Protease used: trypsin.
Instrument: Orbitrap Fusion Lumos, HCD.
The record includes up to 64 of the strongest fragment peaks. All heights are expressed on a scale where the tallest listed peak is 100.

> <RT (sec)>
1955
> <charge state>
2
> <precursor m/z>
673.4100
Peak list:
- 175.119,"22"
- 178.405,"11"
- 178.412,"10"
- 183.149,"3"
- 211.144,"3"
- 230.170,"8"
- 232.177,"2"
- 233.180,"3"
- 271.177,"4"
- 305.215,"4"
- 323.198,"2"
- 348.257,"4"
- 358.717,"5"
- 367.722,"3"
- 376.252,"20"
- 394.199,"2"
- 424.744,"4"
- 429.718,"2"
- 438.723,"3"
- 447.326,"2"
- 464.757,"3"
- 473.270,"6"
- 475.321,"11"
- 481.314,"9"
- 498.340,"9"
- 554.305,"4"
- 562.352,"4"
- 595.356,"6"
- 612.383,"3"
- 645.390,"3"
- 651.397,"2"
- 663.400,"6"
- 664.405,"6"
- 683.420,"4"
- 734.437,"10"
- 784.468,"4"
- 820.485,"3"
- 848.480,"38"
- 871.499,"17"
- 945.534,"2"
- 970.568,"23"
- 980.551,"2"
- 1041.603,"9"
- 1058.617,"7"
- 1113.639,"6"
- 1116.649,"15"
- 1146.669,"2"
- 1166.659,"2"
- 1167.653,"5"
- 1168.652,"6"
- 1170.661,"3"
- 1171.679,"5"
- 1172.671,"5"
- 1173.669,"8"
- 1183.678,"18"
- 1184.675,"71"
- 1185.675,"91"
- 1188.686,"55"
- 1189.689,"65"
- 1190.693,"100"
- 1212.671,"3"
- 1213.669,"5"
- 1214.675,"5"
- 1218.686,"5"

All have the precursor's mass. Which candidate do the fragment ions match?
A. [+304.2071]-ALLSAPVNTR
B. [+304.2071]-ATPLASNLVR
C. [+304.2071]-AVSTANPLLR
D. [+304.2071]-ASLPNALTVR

Option C: [+304.2071]-AVSTANPLLR.

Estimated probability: 99%
Matched peaks:
y1+: 175.119
y2-NH3+: 271.177
whole tag: 305.215
a1+: 348.257
b1+: 376.252
a2+: 447.326
b2+: 475.321
y4-NH3+: 481.314
y4+: 498.340
b3+: 562.352
y5-NH3+: 595.356
y5+: 612.383
b4-H2O+: 645.390
b4+: 663.400
parent-H2O++: 664.405
y6+: 683.420
b5+: 734.437
y7+: 784.468
a6+: 820.485
b6+: 848.480
y8+: 871.499
b7+: 945.534
y9+: 970.568
b8+: 1058.617